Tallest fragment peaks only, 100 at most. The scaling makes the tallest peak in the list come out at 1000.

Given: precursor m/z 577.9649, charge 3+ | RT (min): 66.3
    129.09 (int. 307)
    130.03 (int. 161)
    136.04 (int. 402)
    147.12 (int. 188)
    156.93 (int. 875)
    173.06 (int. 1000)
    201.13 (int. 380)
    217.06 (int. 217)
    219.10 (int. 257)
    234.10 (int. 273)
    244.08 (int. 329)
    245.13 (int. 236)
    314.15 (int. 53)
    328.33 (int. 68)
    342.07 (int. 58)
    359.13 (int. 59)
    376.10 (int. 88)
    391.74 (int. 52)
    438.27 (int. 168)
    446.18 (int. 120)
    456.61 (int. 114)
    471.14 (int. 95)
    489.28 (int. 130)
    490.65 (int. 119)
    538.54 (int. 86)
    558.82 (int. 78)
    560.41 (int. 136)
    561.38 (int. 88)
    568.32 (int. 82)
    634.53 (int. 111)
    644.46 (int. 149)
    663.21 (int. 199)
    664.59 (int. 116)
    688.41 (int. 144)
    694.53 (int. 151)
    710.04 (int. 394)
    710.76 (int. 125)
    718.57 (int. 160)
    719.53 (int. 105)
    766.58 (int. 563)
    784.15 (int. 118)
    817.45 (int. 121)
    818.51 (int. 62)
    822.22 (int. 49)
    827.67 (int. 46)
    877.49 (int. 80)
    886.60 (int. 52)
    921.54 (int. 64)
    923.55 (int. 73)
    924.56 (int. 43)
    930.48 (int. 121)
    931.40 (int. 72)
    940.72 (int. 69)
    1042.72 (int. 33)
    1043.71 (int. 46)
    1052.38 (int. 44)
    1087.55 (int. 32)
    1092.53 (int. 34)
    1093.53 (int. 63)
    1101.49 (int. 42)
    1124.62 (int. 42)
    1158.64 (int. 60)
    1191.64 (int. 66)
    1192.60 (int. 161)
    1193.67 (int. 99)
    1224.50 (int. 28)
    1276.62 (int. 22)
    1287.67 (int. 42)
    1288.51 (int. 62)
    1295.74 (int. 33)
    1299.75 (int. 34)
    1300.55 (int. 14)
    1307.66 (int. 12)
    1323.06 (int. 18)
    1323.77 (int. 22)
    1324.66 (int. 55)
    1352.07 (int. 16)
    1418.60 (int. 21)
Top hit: SLLMEDLLEKNPDSK, 0.99
Chemical formula: C74H126N18O27S; Precursor error: -1.8 ppm; Share of listed intensity explained: 43%; Cleavages seen: 12 of 14; Protein: Vacuolar protein sorting 13D (Vps13d, B1ART2); Protein positions: 1671-1685
Ions assigned: y1 at 147.12; y2 at 234.10; y4 at 446.18; y5 at 560.41; y6 at 688.41; y7 at 817.45; y8 at 930.48; y9 at 1043.71; y10 at 1158.64; y11 at 1287.67; y11^2+ at 644.46; y12 at 1418.60; y12^2+ at 710.04; y13^2+ at 766.58; b2 at 201.13; b3 at 314.15; y1-18 at 129.09; y2-17 at 217.06; a2 at 173.06; y7 isotope at 818.51; y8 isotope at 931.40

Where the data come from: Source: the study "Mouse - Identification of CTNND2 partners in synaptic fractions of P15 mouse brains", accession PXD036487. Organism of origin: Mus musculus. The sample: strain: Swiss; material: brain synaptic membrane fraction; time: postnatal day 15. The peptides result from digestion with trypsin. Spectra were recorded on Orbitrap Fusion using HCD fragmentation. Low-resolution MS/MS; allow 0.5 m/z on fragment masses.